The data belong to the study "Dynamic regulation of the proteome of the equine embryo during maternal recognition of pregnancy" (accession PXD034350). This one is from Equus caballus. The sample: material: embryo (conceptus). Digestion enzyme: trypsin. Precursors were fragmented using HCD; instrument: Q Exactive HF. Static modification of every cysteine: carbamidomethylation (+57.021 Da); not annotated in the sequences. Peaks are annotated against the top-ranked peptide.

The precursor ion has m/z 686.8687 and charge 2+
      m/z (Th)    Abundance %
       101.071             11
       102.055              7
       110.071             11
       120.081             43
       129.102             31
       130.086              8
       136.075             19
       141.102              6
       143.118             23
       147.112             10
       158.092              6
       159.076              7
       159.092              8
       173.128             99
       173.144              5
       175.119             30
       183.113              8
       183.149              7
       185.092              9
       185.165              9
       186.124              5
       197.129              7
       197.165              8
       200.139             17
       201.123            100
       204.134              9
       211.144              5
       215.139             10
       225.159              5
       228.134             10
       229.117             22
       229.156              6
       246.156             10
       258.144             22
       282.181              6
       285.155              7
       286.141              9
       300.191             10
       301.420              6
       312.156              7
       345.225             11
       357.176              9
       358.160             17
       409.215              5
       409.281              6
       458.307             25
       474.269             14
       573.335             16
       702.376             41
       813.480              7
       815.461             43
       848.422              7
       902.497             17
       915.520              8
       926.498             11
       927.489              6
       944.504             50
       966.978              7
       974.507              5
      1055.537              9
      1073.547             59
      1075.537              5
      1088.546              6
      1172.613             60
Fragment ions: 201.123 = b2+, 173.128 = a2+, 1172.613 = y10+, 1073.547 = y9+, 944.504 = y8+, 815.461 = y7+, 702.376 = y6+, 175.119 = y1+, 458.307 = y4+, 229.117 = internal-VE, 358.160 = internal-VEE, 573.335 = y5+, 926.498 = y8-H2O+, 345.225 = y3+, 300.191 = b3+, 246.156 = y2+, 1055.537 = y9-H2O+, 183.113 = b2-H2O+, 102.055 = imm. E, 158.092 = y1-NH3+, 282.181 = b3-H2O+
Rank 1: TVVEEIEDLVAR
Confidence in the match: almost certain, 99%
Modified residues: none | Calculated monoisotopic mass: 1371.7246 Da | Precursor mass error: -1.2 ppm | Explained intensity: 59% | Backbone bonds with an ion: 10 of 11 | Neutral mass: 1371.723 Da | Stretches of unproven order: T1-V2